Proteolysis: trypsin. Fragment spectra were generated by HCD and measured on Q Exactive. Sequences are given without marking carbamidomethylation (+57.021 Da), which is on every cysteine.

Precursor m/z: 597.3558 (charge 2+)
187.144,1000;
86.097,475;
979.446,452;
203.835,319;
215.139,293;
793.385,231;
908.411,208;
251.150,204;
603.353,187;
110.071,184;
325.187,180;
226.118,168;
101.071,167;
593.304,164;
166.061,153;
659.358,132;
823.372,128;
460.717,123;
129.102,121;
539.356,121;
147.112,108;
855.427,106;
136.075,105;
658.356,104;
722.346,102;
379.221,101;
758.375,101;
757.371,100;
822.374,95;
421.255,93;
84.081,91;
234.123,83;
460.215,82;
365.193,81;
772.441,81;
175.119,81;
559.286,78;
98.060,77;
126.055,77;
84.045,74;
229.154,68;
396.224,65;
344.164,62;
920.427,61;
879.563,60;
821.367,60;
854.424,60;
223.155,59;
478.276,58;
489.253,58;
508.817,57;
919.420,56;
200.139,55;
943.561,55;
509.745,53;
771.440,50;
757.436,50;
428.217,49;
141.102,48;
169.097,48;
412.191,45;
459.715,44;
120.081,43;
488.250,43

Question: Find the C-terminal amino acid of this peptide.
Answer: That is lysine (K).

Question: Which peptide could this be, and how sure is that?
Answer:
- IHNLIPVM(+15.99)LK, confident, 99%

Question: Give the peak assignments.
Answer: 147.112: y1 +K | 603.353: y5 | 943.561: y8 +NLI | 251.150: b2 +IH | 365.193: b3 +N | 478.276: b4 +L | 129.102: y1-H2O | 539.356: y5-CH4SO | 879.563: y8-CH4SO | 223.155: a2 | 84.081: immonium K-NH3 | 86.097: immonium L/I | 110.071: immonium H
Looks chimeric with: APQVYVLPPPAEEM(+15.99)TK (3+), giving 169.097: b2 | 396.224: b4 | 559.286: b5 | 658.356: b6 | 771.440: b7 | 821.367: y7